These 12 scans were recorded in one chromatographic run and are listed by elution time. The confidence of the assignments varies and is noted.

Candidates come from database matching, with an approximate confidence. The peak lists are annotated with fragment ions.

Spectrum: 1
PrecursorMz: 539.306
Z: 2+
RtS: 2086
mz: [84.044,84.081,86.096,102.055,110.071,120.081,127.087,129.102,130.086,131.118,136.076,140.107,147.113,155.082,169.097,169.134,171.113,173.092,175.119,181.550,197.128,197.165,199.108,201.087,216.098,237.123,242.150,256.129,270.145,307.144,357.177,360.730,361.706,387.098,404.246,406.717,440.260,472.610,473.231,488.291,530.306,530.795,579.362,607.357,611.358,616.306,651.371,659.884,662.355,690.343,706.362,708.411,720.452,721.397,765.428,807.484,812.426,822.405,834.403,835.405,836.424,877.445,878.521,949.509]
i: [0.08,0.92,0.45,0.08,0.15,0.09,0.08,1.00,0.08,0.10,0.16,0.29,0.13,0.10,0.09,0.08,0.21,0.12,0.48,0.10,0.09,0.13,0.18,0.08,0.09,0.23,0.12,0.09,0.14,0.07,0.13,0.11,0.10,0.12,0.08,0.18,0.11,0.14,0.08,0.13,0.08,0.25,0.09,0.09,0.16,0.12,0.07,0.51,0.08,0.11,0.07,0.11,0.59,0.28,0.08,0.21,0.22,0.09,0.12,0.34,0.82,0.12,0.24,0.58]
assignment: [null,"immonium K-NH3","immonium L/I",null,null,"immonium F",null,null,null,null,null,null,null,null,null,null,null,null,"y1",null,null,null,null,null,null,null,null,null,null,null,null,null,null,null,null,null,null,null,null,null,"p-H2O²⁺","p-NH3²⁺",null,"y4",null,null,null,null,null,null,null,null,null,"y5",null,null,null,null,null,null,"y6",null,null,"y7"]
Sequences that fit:
#1 KLDNTK[Propionyl]FR - strong

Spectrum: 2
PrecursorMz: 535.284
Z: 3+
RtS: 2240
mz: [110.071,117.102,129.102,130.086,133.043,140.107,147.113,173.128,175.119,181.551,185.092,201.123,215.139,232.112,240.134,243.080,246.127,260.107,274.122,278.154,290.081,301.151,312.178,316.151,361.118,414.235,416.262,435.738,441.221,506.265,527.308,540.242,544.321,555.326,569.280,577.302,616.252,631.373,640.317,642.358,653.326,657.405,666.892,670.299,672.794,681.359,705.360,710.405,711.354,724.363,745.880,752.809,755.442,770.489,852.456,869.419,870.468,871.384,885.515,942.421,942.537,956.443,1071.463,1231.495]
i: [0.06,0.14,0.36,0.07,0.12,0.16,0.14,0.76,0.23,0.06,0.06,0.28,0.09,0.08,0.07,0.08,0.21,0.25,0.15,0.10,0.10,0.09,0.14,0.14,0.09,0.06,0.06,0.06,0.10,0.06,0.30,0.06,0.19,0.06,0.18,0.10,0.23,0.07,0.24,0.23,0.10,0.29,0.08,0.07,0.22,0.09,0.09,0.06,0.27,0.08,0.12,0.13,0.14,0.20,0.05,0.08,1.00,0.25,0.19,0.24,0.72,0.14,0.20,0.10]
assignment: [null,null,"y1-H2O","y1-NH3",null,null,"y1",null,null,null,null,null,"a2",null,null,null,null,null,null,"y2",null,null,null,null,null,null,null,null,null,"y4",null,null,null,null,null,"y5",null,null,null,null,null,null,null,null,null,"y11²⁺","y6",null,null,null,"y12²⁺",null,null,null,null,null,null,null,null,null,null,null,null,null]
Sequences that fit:
#1 IEKEQSK[Propionyl]QAVEMK - very weak
#2 IEK[Propionyl]EQSKQAVEMK - very weak

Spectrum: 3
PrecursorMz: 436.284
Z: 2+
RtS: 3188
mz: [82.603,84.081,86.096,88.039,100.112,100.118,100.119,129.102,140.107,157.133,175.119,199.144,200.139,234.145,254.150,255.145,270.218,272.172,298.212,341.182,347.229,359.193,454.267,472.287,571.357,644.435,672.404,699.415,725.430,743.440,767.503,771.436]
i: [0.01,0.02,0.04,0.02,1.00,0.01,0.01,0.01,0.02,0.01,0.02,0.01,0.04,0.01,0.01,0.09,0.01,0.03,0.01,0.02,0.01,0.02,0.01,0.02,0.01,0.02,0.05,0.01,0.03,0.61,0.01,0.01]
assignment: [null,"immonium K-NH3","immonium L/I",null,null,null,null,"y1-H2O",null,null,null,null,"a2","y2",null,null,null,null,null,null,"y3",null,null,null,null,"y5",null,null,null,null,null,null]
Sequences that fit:
#1 NIK[Propionyl]IISK - weak

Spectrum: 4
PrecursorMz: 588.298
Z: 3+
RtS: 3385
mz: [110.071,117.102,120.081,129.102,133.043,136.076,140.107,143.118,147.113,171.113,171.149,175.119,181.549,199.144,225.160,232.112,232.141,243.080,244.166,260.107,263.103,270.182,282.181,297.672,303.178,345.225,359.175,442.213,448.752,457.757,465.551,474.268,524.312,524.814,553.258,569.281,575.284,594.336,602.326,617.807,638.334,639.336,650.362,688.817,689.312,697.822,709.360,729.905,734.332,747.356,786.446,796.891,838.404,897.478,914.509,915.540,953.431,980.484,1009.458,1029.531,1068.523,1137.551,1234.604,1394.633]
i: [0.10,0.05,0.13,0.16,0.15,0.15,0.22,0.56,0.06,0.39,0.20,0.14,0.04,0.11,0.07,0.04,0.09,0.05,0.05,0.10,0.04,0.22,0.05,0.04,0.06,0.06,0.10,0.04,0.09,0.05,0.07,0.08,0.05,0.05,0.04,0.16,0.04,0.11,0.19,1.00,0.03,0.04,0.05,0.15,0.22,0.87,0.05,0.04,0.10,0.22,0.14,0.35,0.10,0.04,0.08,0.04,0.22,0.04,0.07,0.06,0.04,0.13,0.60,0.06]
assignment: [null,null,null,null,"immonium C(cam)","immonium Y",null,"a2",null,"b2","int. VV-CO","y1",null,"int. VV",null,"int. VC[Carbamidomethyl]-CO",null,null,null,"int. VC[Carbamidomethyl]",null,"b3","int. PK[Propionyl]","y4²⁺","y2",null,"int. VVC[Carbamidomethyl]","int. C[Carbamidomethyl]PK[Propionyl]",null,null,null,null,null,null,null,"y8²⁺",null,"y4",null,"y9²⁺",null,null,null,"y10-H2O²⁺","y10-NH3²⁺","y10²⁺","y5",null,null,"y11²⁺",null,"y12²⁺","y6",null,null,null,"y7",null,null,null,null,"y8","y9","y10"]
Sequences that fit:
#1 AVVVC[Carbamidomethyl]PK[Propionyl]DEDYKQR - strong

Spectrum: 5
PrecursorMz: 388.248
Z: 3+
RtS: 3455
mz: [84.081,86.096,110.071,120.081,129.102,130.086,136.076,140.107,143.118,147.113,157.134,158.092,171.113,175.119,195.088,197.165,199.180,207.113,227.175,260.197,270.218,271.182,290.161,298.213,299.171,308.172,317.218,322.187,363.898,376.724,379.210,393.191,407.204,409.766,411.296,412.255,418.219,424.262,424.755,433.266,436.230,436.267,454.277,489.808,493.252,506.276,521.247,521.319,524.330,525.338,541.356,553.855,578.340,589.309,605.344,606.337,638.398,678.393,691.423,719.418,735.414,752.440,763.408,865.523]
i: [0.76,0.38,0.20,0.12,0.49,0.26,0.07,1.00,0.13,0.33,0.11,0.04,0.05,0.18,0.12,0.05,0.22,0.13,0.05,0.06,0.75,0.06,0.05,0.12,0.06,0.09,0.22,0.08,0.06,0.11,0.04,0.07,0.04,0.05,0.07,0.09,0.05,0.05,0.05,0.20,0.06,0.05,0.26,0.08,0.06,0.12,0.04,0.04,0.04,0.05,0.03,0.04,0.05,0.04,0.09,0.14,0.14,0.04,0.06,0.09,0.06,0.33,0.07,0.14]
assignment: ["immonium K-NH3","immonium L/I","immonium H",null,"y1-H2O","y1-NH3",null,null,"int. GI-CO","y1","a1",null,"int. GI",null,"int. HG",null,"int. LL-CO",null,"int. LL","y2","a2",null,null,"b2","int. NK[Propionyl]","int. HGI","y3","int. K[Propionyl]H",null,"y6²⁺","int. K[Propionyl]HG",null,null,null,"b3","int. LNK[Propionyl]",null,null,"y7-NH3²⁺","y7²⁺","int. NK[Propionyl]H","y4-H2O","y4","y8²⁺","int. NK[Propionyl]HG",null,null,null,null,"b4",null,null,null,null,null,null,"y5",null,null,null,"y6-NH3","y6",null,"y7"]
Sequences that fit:
#1 K[Propionyl]LLNK[Propionyl]HGIK - strong

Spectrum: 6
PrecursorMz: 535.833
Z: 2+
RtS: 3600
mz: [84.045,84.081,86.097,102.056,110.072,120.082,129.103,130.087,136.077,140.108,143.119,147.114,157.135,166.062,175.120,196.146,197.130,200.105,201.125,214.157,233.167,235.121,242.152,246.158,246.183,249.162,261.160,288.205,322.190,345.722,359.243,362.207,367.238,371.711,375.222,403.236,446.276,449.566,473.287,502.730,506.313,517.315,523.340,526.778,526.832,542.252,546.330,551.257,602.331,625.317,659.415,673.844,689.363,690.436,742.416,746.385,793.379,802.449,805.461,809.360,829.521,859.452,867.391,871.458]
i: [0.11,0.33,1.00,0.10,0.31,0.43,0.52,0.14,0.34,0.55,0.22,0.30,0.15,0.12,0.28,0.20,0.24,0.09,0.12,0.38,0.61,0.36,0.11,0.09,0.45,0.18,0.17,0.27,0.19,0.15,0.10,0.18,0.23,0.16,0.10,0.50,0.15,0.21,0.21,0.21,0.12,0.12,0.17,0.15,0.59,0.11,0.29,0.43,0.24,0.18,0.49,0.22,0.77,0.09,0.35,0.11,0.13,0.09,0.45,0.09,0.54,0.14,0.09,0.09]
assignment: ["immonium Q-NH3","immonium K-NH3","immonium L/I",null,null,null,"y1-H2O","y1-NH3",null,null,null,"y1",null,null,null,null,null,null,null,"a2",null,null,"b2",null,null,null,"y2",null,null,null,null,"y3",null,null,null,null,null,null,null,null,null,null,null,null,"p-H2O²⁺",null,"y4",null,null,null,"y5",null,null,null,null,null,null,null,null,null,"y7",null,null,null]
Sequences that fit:
#1 QIGIIK[Propionyl]TNK - strong

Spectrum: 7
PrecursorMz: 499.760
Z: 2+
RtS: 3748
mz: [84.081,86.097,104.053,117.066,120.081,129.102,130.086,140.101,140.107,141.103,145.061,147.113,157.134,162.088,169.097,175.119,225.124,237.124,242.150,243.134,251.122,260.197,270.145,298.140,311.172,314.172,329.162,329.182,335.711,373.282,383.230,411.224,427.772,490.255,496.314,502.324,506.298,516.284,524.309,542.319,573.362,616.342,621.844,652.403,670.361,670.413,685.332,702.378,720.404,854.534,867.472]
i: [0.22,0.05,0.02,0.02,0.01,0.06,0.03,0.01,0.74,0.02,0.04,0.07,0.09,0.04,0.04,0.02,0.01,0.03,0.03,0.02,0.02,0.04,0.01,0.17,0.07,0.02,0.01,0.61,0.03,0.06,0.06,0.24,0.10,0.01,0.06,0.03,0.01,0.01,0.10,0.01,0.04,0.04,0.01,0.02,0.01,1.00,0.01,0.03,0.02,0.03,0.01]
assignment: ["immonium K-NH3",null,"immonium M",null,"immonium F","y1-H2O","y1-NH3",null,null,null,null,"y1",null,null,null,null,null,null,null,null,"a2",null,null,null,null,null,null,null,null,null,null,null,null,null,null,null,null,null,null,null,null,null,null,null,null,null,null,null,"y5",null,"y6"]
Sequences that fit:
#1 MFK[Propionyl]QFNK - weak

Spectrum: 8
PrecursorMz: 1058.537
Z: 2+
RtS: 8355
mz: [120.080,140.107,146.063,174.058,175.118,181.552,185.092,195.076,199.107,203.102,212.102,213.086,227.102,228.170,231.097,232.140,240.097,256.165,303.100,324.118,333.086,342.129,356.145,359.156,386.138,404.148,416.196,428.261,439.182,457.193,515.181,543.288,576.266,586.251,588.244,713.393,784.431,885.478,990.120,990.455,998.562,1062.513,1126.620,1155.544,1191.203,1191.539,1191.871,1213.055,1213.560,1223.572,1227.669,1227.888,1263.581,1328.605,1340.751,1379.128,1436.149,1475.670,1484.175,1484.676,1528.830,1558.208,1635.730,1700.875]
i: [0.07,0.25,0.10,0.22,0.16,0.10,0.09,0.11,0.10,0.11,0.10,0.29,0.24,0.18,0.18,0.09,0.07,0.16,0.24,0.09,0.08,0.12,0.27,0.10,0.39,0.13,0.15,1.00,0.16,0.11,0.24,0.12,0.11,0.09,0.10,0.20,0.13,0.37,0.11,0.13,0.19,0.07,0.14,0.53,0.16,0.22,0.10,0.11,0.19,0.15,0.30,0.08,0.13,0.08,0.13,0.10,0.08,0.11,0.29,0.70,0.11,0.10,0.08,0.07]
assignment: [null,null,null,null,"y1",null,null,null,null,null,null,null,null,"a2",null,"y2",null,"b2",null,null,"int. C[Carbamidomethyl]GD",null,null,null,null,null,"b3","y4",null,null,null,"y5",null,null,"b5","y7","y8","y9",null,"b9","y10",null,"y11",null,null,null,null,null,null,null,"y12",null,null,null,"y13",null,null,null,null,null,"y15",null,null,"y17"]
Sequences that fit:
#1 K[Propionyl]AC[Carbamidomethyl]GDSTLTQITAGLDPVGR - strong

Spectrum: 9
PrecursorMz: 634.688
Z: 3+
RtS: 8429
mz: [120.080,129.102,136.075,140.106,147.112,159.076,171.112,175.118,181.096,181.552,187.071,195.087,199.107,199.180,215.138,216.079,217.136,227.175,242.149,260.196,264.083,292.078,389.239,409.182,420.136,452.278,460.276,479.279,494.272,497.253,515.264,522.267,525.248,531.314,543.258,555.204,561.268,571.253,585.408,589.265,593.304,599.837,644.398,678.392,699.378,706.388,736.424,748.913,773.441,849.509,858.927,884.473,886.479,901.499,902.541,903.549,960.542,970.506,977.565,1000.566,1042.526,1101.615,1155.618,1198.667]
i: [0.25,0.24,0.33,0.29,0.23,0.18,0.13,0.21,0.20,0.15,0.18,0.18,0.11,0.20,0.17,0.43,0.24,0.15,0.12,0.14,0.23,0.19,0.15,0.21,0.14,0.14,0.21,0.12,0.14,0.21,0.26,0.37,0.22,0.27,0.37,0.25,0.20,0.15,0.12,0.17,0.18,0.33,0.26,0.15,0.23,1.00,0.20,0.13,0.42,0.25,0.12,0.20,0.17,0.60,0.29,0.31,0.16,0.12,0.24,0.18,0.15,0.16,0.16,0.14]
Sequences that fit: unknown

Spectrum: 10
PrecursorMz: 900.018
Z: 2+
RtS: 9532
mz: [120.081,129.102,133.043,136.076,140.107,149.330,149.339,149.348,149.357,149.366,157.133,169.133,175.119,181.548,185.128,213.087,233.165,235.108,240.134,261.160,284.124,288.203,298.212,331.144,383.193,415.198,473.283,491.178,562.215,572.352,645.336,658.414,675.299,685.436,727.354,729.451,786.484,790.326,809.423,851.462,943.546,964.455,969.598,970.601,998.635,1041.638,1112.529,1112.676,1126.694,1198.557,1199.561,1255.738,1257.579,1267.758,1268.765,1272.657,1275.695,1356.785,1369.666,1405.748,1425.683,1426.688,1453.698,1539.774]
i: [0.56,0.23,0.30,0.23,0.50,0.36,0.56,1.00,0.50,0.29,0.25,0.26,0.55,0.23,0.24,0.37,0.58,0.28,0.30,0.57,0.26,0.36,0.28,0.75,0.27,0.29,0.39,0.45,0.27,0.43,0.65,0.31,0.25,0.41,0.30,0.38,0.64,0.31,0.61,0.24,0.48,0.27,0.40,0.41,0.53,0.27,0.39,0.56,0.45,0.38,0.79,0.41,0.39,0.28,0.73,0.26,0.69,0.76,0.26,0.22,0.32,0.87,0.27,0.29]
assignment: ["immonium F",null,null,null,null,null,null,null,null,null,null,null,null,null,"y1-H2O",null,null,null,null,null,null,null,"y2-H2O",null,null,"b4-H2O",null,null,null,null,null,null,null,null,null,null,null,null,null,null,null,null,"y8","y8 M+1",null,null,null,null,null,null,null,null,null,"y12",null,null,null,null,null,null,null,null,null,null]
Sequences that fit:
#1 SPFTVGVAAPLDLSKIK[Propionyl] - weak

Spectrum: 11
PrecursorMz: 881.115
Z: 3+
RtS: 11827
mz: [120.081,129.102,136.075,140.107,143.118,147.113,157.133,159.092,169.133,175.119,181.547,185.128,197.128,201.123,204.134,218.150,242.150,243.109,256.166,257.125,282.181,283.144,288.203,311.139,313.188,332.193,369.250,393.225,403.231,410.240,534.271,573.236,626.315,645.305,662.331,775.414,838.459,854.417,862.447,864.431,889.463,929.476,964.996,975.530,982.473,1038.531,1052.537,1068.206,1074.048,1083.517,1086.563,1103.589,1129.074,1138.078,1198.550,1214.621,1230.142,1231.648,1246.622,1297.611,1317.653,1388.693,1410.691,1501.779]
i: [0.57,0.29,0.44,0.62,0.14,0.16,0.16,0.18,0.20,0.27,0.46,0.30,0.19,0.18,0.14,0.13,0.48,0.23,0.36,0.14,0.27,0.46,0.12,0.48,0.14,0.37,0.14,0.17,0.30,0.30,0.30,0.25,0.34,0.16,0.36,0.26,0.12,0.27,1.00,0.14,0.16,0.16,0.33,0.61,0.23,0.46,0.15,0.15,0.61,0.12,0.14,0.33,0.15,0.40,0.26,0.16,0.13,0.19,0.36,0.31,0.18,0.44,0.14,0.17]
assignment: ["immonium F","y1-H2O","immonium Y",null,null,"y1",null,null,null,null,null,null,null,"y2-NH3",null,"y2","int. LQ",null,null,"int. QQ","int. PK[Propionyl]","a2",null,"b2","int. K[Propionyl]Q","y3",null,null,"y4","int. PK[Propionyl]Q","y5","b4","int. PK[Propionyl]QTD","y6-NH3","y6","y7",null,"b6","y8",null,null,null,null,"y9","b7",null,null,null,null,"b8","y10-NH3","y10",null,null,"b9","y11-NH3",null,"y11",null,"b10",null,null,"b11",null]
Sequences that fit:
#1 FYFDPK[Propionyl]QTDVLQQLSIQMANAK - strong

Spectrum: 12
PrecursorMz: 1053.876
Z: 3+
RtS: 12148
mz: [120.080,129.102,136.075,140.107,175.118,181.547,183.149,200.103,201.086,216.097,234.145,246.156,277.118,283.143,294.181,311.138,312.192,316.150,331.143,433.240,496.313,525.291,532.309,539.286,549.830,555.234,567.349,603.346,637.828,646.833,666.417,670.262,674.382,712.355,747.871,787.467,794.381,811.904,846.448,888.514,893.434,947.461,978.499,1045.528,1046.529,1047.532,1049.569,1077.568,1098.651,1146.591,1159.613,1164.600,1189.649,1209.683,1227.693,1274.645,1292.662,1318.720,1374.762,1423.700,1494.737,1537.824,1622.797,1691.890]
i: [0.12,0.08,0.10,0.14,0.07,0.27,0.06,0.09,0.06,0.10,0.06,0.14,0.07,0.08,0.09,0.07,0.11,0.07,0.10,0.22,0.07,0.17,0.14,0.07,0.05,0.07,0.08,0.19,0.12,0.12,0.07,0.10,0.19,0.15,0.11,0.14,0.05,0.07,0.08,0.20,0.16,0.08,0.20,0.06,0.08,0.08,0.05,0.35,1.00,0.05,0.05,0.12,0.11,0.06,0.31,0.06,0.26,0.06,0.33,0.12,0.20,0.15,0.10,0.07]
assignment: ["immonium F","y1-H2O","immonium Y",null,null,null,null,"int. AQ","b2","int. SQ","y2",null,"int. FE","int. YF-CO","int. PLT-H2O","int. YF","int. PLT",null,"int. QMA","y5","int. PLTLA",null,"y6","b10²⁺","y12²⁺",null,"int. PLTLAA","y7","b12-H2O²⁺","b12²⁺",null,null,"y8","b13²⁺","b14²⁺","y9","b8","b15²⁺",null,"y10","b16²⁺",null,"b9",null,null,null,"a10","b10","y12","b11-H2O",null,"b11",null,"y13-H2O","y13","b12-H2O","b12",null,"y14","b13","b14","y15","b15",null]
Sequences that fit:
#1 AEASQLGHK[Propionyl]VSQMAQYFEPLTLAAVGAASK - strong

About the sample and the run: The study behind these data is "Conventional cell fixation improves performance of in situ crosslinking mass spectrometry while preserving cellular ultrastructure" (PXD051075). The study's record names Escherichia coli and Homo sapiens. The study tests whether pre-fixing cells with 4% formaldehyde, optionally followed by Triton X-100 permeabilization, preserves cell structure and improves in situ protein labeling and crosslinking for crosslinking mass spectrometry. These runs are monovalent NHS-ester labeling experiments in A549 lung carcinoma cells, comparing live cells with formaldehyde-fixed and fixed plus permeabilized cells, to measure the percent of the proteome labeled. Recorded for this sample: strain: A549; material: cells; treatment: 4% formaldehyde fixation; dose: 1 mM labeling reagent; time: 30 min labeling; medium: Ham's F-12K with 10% FBS. Protease used: trypsin. Instrument = Orbitrap Eclipse; fragmentation = HCD.